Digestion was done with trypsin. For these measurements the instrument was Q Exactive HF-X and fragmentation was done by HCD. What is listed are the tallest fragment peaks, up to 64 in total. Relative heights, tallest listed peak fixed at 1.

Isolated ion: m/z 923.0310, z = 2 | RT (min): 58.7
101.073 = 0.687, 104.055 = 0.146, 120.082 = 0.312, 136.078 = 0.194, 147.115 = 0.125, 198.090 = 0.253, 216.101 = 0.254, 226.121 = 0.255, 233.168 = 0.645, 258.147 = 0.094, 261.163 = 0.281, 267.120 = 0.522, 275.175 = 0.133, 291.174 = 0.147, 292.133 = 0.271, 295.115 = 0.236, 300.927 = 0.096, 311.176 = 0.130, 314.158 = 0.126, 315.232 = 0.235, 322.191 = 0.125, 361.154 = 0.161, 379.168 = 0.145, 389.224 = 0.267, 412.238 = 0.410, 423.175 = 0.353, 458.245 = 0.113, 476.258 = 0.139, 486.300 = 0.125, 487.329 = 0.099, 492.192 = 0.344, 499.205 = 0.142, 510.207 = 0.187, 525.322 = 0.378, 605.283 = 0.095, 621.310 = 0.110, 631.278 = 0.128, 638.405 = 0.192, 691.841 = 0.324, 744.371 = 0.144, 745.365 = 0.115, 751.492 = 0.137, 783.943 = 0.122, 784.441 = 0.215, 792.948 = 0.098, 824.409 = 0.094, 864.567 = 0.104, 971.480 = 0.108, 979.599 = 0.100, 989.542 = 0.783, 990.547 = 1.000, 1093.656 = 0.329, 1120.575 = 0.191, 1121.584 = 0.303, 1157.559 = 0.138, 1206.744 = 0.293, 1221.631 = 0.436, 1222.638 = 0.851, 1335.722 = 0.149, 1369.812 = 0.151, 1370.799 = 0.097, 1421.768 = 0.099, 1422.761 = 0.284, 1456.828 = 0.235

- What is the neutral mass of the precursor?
  In daltons, 1844.047, from (m/z − 1.00728) × 2.

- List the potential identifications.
  1. FIQSYINDLLILHQK	99%

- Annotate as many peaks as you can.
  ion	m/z
imm. Q	101.07
imm. F	120.08
imm. Y	136.08
y1	147.12
a2	233.17
y2-NH3	258.15
b2	261.16
y2	275.18
int QSY-H2O	361.15
int QSY	379.17
b3	389.22
y3	412.24
b4-H2O	458.25
b4	476.26
y4	525.32
b5-H2O	621.31
y5	638.41
y6	751.49
y13-H2O++	783.94
y13-NH3++	784.44
y13++	792.95
y7	864.57
y8	979.60
y9	1093.66
y10	1206.74
y11	1369.81
y12	1456.83

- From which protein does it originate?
  histidine kinase (CKN69_08245, A0A2R7ZZ88, Carnobacterium divergens), residues 95 to 109.

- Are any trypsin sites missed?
  No, none.

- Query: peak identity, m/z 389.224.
  m/z: 389.224 | Ion: b3 | Description: the first 3 residues (FIQ), charge 1+

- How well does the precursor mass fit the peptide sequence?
  Theoretical m/z = 923.0171, thus error = +15.1 ppm.